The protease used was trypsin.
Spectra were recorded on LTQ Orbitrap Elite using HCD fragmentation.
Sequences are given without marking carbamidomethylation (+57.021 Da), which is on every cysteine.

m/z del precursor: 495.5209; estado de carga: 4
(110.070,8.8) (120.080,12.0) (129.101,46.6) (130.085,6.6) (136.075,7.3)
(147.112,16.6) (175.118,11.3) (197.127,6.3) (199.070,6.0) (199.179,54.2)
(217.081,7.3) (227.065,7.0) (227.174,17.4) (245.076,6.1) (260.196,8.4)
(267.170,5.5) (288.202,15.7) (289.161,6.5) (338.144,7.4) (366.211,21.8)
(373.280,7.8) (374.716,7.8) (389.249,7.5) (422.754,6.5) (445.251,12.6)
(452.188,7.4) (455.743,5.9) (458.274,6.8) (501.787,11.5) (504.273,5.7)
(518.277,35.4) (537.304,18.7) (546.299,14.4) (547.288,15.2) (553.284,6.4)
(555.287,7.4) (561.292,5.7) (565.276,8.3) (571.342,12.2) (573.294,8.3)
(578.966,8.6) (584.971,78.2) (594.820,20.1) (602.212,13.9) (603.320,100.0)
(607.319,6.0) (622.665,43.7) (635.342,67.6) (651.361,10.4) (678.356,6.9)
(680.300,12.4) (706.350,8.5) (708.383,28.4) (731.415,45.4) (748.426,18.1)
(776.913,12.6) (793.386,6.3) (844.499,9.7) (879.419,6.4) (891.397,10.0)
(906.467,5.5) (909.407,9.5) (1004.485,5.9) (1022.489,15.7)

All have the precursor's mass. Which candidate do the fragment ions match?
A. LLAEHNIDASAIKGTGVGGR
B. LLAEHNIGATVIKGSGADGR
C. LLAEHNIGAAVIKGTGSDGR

Answer: A

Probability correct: 99%
Peak annotations: 175.118 [y1]; 289.161 [y3]; 445.251 [y5]; 546.299 [y6]; 603.320 [y7]; 731.415 [y8]; 366.211 [y8²⁺]; 844.499 [y9]; 422.754 [y9²⁺]; 458.274 [y10²⁺]; 501.787 [y11²⁺]; 537.304 [y12²⁺]; 594.820 [y13²⁺]; 651.361 [y14²⁺]; 708.383 [y15²⁺]; 776.913 [y16²⁺]; 518.277 [y16³⁺]; 561.292 [y17³⁺]; 584.971 [y18³⁺]; 622.665 [y19³⁺]; 227.174 [b2]; 678.356 [b6]; 906.467 [b8]; 199.179 [a2]; 338.144 [internal AEH]; 452.188 [internal AEHN]; 110.070 [imm H]